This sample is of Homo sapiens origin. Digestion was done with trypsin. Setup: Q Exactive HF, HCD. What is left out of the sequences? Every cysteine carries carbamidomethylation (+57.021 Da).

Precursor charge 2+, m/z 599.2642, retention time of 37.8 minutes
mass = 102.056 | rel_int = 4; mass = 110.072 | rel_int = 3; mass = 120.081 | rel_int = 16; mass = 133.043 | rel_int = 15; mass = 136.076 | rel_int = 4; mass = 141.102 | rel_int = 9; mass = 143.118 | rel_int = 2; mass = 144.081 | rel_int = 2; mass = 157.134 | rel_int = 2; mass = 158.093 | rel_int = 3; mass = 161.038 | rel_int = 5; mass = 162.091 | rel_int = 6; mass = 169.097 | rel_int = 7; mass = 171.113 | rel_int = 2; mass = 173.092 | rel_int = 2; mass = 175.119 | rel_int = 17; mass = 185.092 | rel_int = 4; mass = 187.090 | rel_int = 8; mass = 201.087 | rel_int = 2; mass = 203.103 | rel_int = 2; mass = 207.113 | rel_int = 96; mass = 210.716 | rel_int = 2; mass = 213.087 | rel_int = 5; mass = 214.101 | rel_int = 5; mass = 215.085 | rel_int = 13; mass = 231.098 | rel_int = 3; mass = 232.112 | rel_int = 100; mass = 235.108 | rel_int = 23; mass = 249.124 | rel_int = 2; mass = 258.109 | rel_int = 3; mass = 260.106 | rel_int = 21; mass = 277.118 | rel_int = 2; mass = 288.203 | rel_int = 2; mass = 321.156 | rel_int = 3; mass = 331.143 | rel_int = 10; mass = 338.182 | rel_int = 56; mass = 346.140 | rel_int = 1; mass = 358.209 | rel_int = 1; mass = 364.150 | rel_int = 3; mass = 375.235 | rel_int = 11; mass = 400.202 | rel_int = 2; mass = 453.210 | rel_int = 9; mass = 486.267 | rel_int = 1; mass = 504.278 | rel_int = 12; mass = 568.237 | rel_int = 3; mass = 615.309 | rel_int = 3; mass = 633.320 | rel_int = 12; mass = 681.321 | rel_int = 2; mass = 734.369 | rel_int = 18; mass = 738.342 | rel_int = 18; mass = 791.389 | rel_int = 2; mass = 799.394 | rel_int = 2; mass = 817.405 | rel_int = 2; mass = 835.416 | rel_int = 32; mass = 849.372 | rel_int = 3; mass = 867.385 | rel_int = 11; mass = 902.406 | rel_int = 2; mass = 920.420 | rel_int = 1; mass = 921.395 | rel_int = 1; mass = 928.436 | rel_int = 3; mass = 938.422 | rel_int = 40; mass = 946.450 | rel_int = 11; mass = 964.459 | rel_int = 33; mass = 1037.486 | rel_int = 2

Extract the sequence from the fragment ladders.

Converting the precursor at m/z 599.2642 (2+) to neutral mass gives 1196.514 Da.

In the y series, reading runs from the C-terminus and begins at water plus a proton (19.018):
y1 175.119: +156.101 = R
y2 338.182: +163.063 = Y
y3 453.210: +115.028 = D
y4 568.237: +115.027 = D
y5 681.321: +113.084 = L/I
y6 738.342: +57.021 = G
y7 867.385: +129.043 = E
y8 938.422: +71.037 = A
y9 1037.486: +99.064 = V
The whole peptide (MH+) lies 160.04 above the last y ion, matching C(+57.02)

Series: b; read from: N-terminus; start: a proton (1.007):
b2 260.106: +259.099 = a gap that fits C(+57.02) + V, or M + Q (order open)
b3 331.143: +71.037 = A

It matches CVAEGLDDYR, which is 1196.513 Da by calculation. Note that the steps do not separate L from I.

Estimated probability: 99%
Fragment matches:
  102.056 Imm-E
  133.043 a1
  136.076 Imm-Y
  143.118 VA-CO internal
  158.093 y1-NH3
  171.113 VA internal
  173.092 AE-CO internal
  175.119 y1
  201.087 AE internal
  232.112 a2
  258.109 AEG internal
  260.106 b2
  321.156 y2-NH3
  331.143 b3
  338.182 y2
  453.210 y3
  568.237 y4
  681.321 y5
  738.342 y6
  849.372 y7-H2O
  867.385 y7
  920.420 y8-H2O
  921.395 y8-NH3
  938.422 y8
  1037.486 y9